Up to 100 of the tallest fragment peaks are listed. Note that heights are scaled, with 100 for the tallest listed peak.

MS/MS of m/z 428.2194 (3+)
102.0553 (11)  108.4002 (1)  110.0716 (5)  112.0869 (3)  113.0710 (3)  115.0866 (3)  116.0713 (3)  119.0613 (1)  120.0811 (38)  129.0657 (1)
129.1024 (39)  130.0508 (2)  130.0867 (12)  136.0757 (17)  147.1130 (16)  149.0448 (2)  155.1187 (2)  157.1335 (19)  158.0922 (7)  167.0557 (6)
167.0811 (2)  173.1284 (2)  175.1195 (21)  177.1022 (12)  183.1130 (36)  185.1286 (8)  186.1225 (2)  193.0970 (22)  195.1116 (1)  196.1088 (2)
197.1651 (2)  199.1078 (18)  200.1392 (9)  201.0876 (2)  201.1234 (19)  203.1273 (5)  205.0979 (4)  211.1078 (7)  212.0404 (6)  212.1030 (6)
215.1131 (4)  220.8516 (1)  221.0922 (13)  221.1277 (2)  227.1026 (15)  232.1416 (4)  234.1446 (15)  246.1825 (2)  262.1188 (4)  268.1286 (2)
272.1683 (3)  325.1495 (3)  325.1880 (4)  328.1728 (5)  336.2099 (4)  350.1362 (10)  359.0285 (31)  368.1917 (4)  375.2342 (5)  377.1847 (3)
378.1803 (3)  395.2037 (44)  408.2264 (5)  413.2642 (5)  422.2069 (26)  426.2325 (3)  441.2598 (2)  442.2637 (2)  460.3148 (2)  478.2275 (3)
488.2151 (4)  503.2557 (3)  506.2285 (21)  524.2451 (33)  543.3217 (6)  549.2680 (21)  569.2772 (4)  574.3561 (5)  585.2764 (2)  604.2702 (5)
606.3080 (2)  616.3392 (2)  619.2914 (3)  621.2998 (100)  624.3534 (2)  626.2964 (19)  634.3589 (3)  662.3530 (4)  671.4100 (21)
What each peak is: y1 (175.1195), y2 (232.1416), y3 (395.2037), y4 (524.2451), y5 (621.2998), y10++ (606.3080), b2 (200.1392), b5 (549.2680), b6 (662.3530), y1-NH3 (158.0922), y2-NH3 (215.1131), y3-NH3 (378.1803), y5-NH3 (604.2702), b2-NH3 (183.1130), b3-H2O++ (120.0811), a6 (634.3589), int(KG) (186.1225), int(GY-CO) (193.0970), int(PE-CO) (199.1078), int(GY) (221.0922), int(PE) (227.1026), int(GYE) (350.1362), int(KGYE) (478.2275), immonium E (102.0553), immonium R-NH3 (112.0869), immonium Y (136.0757)
What it could be:
#1 AKGYEIPEYGR | 99%
Modifications: none | Formula: C58H87N15O18 | Calculated monoisotopic mass: 1281.6354 Da | Precursor error: +0.8 ppm | Share of listed intensity explained: 52% | Backbone bonds with an ion: 8 of 10 | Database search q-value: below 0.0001 | From protein: DNA gyrase subunit A (gyrA, P05653) | Position in protein: 569-579 | Observed mass: 1281.636 Da | Residues the ladder does not order: G3-E5

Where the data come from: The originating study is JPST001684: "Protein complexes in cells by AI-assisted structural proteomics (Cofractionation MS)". Sample species: Bacillus subtilis subsp. subtilis str. 168. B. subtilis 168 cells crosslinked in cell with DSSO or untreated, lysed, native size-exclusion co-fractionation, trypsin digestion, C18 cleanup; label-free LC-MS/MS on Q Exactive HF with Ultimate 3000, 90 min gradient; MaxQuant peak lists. Sample details: strain: 168. The digestion used trypsin.